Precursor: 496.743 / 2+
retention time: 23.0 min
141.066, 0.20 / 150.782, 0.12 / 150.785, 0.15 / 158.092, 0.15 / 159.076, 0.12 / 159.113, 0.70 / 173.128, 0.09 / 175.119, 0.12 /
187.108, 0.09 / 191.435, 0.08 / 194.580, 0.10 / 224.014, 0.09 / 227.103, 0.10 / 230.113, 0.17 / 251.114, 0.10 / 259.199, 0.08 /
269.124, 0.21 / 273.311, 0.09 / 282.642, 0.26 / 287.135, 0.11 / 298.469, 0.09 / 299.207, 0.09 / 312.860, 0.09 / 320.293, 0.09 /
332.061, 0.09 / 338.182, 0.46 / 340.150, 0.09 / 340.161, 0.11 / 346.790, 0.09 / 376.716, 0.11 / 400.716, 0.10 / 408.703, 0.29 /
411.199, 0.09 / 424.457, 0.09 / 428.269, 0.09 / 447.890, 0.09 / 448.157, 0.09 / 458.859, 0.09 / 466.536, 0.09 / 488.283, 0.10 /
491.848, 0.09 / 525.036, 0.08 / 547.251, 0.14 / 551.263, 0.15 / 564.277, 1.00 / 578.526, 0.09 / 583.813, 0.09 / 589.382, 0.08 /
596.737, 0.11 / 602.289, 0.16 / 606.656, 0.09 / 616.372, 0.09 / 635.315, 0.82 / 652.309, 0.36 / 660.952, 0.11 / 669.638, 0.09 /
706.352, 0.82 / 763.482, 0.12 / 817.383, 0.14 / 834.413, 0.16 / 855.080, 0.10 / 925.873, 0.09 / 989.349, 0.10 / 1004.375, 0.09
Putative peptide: GTQAAPEYR
Certainty: confident, 99%
Chemical formula: C42H65N13O15
Share of listed intensity explained: 51%
Bonds covered: 6 of 8
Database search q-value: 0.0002
Taxon: Chlamydomonas reinhardtii
Observed mass: 991.471 Da
Order not fixed by the main ion series: G1-T2, P6-E7
Explained peaks: b2-H2O+ at 141.07 | y1-NH3+ at 158.09 | b2+ at 159.08 | y1+ at 175.12 | internal PE at 227.10 | internal TQ at 230.11 | b3-H2O+ at 269.12 | y4++ at 282.64 | b3+ at 287.14 | y2+ at 338.18 | b4-H2O+ at 340.16 | y7-H2O++ at 408.70 | b5-H2O+ at 411.20 | y4-NH3+ at 547.25 | y4+ at 564.28 | y5+ at 635.32 | y6+ at 706.35 | y7-NH3+ at 817.38 | y7+ at 834.41

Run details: Sample source (organism): Chlamydomonas reinhardtii. Sample conditions: material: soluble secretome of mating gametes; extract: SDS-PAGE gel slice, tryptic digest. Protease: trypsin. Recorded on Orbitrap Fusion.